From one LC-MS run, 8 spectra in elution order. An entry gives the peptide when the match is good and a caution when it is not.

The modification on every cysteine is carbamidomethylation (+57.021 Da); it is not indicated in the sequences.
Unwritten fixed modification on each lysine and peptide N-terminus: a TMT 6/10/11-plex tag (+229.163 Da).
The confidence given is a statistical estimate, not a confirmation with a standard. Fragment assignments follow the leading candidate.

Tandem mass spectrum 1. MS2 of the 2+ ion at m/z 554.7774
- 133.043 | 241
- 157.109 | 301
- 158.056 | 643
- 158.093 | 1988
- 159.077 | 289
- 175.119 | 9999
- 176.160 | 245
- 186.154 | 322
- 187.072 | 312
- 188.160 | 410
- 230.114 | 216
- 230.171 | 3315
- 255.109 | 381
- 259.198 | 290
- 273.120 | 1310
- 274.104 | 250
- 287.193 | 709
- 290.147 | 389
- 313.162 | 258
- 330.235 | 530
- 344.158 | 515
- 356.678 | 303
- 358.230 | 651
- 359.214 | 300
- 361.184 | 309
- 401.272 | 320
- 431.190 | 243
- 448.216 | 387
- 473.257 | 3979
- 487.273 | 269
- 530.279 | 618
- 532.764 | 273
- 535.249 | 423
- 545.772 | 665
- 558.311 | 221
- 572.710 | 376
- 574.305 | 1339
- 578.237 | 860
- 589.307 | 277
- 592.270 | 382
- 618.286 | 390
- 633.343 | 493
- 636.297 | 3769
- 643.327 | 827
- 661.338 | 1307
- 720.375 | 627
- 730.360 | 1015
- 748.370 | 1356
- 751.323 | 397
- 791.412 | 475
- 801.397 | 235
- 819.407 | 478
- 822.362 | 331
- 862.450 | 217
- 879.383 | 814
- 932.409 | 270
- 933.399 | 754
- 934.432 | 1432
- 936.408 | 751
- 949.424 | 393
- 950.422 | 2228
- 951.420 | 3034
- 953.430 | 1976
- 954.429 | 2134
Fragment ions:
y1 +R	175.119
y2 +D	290.147
y3 +A	361.184
y4 +S	448.216
y5 +S	535.249
y6 +T	636.297
y7 +D	751.323
y8 +A	822.362
b1 +G	287.193
b2 +A	358.230
b3 +D	473.257
b4 +T	574.305
b5 +S	661.338
b6 +S	748.370
b7 +A	819.407
b8 +D	934.432
y1-H2O	157.109
y1-NH3	158.093
y2-NH3	273.120
y3-NH3	344.158
y4-NH3	431.190
y6-H2O	618.286
b5-H2O	643.327
b6-H2O	730.360
b7-H2O	801.397
a1	259.198
a2	330.235
a5	633.343
a6	720.375
a7	791.412
prec-H2O^2	545.772
int. SA	159.077
int. AD	187.072
int. SAD	274.104
cleaved tag	230.171
Call: GADTSSADR
Posterior probability: 0.99

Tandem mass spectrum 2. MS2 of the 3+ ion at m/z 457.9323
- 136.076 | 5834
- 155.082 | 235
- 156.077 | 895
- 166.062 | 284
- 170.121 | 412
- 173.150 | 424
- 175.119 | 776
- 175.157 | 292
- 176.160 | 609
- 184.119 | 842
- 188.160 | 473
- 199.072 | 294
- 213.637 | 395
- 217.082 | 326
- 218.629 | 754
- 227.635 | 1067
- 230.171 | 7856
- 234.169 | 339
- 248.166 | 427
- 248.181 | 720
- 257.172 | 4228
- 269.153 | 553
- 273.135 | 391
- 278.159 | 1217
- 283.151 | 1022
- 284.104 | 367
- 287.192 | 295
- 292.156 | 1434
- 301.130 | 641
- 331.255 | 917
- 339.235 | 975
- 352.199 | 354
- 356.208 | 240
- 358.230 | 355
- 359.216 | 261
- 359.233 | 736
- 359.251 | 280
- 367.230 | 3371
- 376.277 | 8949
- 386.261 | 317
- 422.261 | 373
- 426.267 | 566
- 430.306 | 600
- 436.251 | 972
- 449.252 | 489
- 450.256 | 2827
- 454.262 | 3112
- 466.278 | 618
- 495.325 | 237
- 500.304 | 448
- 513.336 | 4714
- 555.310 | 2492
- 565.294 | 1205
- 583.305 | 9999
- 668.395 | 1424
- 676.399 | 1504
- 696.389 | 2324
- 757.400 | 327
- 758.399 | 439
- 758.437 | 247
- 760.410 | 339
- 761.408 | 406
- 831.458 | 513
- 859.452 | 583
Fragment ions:
y1 +K	376.277
y2 +H	513.336
y2^2	257.172
y3 +Y	676.399
b1 +H	367.230
b1^2	184.119
b2 +S	454.262
b2^2	227.635
b3 +E	583.305
b3^2	292.156
b4 +I	696.389
b5 +Y	859.452
y1-NH3	359.251
y2-H2O	495.325
b2-H2O	436.251
b2-H2O^2	218.629
b3-H2O	565.294
b3-H2O^2	283.151
a1	339.235
a2	426.267
a3	555.310
a4	668.395
a5	831.458
int. SE-H2O	199.072
int. SE	217.082
int. YH-CO	273.135
int. YH	301.130
imm. Y	136.076
cleaved tag	230.171
Call: HSEIYHK
Posterior probability: 0.99

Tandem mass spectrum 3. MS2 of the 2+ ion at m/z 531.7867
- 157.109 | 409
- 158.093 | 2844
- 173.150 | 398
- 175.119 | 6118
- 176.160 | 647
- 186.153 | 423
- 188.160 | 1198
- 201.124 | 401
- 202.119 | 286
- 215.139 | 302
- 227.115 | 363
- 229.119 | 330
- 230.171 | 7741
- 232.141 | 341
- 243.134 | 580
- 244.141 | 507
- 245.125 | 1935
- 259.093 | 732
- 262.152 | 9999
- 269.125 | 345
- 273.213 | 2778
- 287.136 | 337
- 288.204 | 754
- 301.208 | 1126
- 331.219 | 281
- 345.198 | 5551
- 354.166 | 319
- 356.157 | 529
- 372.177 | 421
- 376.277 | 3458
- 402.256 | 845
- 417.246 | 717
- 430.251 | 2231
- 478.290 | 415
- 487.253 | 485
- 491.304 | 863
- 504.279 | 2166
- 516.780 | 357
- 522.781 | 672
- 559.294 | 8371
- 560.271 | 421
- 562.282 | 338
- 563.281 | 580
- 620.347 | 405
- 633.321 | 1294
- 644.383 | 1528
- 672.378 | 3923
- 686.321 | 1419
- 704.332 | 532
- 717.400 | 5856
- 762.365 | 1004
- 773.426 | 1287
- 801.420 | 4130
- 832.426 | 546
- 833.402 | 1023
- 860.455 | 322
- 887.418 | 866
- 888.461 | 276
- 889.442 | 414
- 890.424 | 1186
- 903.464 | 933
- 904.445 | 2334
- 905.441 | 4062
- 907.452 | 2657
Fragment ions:
y1 +R	175.119
y2 +S	262.152
y4 +LE	504.279
y5 +E	633.321
y6 +E	762.365
b1 +A	301.208
b2 +E	430.251
b3 +E	559.294
b4 +L	672.378
b5 +E	801.420
b6 +S	888.461
y1-H2O	157.109
y1-NH3	158.093
y2-H2O	244.141
y2-NH3	245.125
y4-NH3	487.253
a1	273.213
a2	402.256
a4	644.383
a5	773.426
a6	860.455
prec-H2O^2	522.781
int. EL-CO	215.139
int. EL	243.134
int. EE	259.093
int. EEL-H2O	354.166
int. EEL	372.177
cleaved tag	230.171
Call: AEELESR
Posterior probability: 0.50
Other contenders: AEEIESR (confidence 0.50)
These differ only by I and L, which have the same mass.

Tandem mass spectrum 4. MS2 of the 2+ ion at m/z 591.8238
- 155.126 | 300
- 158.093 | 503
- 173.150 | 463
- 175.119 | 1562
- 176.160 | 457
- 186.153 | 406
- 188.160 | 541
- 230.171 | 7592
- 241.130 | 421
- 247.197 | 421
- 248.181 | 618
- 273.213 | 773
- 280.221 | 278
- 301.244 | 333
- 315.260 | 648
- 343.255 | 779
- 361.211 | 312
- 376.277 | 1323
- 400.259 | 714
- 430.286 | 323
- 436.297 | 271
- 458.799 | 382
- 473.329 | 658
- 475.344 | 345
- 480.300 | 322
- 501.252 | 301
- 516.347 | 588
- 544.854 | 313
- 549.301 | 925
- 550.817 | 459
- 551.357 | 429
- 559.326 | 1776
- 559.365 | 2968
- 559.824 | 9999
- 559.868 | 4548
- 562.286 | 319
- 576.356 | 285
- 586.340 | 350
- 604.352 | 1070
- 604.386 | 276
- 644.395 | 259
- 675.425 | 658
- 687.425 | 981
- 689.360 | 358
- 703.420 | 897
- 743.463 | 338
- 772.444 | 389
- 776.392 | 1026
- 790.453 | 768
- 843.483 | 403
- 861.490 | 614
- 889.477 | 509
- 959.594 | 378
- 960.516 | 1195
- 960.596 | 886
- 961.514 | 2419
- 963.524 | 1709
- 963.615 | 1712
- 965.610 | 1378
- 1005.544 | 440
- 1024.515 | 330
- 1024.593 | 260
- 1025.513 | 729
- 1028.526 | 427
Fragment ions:
y1 +R	175.119
b1 +L	343.255
b2 +S	430.286
b4 +SS	604.352
b5 +V	703.420
b6 +S	790.453
b7 +A	861.490
y1-NH3	158.093
y7-CH4SO	689.360
y8-CH4SO	776.392
b4-H2O	586.340
b6-H2O	772.444
b7-H2O	843.483
a1	315.260
a4	576.356
a5	675.425
prec-CH4SO^2	559.824
cleaved tag	230.171
Call: LSSSVSAM[+15.9949]R
Posterior probability: 0.90

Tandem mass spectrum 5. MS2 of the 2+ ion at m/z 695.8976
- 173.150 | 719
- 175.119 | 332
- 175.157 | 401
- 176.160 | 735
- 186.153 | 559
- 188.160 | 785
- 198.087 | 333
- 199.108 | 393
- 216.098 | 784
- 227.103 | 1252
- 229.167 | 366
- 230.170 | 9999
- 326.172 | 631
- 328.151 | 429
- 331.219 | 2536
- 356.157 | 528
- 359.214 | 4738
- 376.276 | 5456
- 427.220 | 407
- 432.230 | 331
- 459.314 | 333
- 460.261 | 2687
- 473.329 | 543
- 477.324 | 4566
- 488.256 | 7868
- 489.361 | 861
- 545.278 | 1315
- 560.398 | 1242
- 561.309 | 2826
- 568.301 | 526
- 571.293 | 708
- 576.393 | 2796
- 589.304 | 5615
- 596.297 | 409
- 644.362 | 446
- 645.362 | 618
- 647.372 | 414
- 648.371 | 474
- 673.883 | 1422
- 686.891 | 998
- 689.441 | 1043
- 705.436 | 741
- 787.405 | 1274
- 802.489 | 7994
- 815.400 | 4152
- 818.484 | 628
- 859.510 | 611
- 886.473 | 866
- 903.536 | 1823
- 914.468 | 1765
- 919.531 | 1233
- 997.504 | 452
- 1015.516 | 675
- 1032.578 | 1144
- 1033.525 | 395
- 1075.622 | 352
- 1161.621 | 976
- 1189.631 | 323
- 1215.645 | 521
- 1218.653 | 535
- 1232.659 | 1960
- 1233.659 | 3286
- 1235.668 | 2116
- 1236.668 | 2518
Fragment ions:
y1 +K	376.276
y2 +T	477.324
y3 +V	576.393
y4 +E	705.436
y5 +P	802.489
y6 +T	903.536
y7 +E	1032.578
b1 +E	359.214
b2 +E	488.256
b3 +T	589.304
b5 +PE	815.400
b6 +V	914.468
b7 +T	1015.516
y2-H2O	459.314
b3-H2O	571.293
b7-H2O	997.504
a1	331.219
a2	460.261
a3	561.309
a5	787.405
a6	886.473
prec-H2O^2	686.891
int. TP	199.108
int. PE	227.103
int. PEV	326.172
int. ETP	328.151
int. TPEV	427.220
cleaved tag	230.170
Call: EETPEVTK
Posterior probability: 0.99

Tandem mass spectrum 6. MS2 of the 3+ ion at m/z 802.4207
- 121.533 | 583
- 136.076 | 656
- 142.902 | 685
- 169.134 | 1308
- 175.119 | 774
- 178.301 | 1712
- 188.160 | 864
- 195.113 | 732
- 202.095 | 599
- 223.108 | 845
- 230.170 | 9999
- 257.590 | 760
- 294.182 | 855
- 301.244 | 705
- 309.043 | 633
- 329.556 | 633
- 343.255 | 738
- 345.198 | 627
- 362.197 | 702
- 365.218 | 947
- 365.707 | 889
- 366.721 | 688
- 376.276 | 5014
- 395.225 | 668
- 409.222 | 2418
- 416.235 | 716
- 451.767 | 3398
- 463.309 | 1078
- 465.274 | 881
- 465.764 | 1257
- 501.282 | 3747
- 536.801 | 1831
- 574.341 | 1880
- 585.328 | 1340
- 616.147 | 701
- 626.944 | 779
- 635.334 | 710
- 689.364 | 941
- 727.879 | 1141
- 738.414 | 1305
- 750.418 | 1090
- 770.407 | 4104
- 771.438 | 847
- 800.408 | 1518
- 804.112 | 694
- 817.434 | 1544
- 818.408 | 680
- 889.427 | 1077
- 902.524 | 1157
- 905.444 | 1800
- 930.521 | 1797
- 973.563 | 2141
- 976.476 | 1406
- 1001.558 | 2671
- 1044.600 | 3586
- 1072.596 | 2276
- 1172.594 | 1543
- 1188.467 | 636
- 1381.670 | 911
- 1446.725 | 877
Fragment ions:
y1 +K	376.276
b4^2	365.707
b5 +S	817.434
b5^2	409.222
b6 +I	930.521
b6^2	465.764
b7 +A	1001.558
b7^2	501.282
b8 +A	1072.596
b8^2	536.801
b9^2 +P	585.328
y3-CH4SO	574.341
y4-CH4SO	689.364
y5-CH4SO	818.408
y6-CH4SO	905.444
y7-CH4SO	976.476
y9-CH4SO	1172.594
b5-NH3	800.408
a6	902.524
a7	973.563
a8	1044.600
int. PPV	294.182
int. APPV	365.218
cleaved tag	230.170
Call: RQSESIAAPPVASEDM[+15.9949]DK
Posterior probability: 0.90

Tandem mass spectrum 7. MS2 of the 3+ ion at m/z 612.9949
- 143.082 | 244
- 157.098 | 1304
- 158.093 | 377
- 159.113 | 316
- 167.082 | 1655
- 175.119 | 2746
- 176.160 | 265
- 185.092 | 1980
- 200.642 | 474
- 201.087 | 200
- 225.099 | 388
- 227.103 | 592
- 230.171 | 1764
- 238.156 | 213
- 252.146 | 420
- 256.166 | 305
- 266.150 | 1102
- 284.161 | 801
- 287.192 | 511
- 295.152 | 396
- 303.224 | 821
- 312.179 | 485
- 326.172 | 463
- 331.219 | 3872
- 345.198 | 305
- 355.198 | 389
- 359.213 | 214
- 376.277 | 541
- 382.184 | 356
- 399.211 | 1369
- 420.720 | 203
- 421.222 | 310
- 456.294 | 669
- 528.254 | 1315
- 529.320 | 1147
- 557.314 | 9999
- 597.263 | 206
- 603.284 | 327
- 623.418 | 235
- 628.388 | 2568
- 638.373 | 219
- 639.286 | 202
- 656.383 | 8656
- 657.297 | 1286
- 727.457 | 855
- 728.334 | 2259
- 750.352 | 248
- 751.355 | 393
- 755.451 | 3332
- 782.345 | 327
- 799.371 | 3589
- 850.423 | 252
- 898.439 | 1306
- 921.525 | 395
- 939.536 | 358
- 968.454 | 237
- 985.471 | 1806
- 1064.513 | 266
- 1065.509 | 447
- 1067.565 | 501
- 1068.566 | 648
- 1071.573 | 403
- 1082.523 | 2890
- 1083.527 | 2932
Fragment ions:
y1 +R	175.119
y2 +H	312.179
y3 +S	399.211
y4 +E	528.254
y5 +E	657.297
y6 +A	728.334
y7 +A	799.371
y8 +V	898.439
y9 +S	985.471
y10 +P	1082.523
b1 +T	331.219
b3 +PE	557.314
b4 +V	656.383
b5 +V	755.451
b7 +PS	939.536
y1-NH3	158.093
y2-NH3	295.152
y3-NH3	382.184
y5-H2O	639.286
y7-NH3	782.345
y9-NH3	968.454
y10-H2O	1064.513
b4-H2O	638.373
b7-H2O	921.525
a1	303.224
a3	529.320
a4	628.388
a5	727.457
int. AA	143.082
int. PS-CO	157.098
int. PS-H2O	167.082
int. PS	185.092
int. AE	201.087
int. SH	225.099
int. PE	227.103
int. VPS-H2O	266.150
int. VPS	284.161
int. PEV	326.172
int. PSVA	355.198
cleaved tag	230.171
y10 M+1	1083.527
Call: TPEVVPSVAAEESHR
Posterior probability: 0.99

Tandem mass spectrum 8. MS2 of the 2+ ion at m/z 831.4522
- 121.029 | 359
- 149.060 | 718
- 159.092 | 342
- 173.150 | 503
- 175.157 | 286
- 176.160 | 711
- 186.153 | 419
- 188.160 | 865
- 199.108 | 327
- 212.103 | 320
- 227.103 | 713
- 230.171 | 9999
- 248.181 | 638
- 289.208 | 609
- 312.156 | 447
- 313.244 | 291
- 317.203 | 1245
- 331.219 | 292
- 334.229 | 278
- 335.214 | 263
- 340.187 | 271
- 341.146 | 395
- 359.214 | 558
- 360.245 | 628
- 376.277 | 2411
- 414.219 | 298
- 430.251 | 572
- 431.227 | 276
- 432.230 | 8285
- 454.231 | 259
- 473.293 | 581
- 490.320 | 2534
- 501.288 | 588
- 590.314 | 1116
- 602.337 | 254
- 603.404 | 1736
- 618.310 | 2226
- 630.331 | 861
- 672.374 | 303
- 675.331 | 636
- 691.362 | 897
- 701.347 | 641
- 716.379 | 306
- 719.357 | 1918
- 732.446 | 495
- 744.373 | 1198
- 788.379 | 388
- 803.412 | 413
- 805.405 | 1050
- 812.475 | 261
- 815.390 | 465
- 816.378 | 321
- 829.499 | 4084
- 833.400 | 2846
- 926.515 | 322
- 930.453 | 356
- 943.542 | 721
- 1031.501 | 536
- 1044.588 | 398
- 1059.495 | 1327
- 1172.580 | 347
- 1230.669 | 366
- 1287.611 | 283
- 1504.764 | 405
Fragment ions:
y1 +K	376.277
y2 +N	490.320
y3 +I	603.404
y4 +E	732.446
y5 +P	829.499
y6 +N	943.542
y7 +T	1044.588
y8 +W	1230.669
b1 +S	317.203
b2 +D	432.230
b3 +W	618.310
b4 +T	719.357
b5 +N	833.400
b6 +P	930.453
b7 +E	1059.495
b8 +I	1172.580
y2-NH3	473.293
y5-NH3	812.475
y6-NH3	926.515
b2-H2O	414.219
b4-H2O	701.347
b5-H2O	815.390
b5-NH3	816.378
a1	289.208
a3	590.314
a4	691.362
a5	805.405
a7	1031.501
int. PE-CO	199.108
int. NP	212.103
int. PE	227.103
int. PEI	340.187
int. NPE	341.146
int. NPEI	454.231
imm. W	159.092
cleaved tag	230.171
Call: SDWTNPEINK
Posterior probability: 0.99

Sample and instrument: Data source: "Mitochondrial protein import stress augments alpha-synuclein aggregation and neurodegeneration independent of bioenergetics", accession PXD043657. organism=Mus musculus. Recorded for this sample: material: spinal cord, Triton X-100 insoluble fraction; extract: 0.5% Triton X-100 insoluble fraction. Proteolysis was carried out with trypsin. The experiment used Orbitrap Fusion Lumos as its mass spectrometer.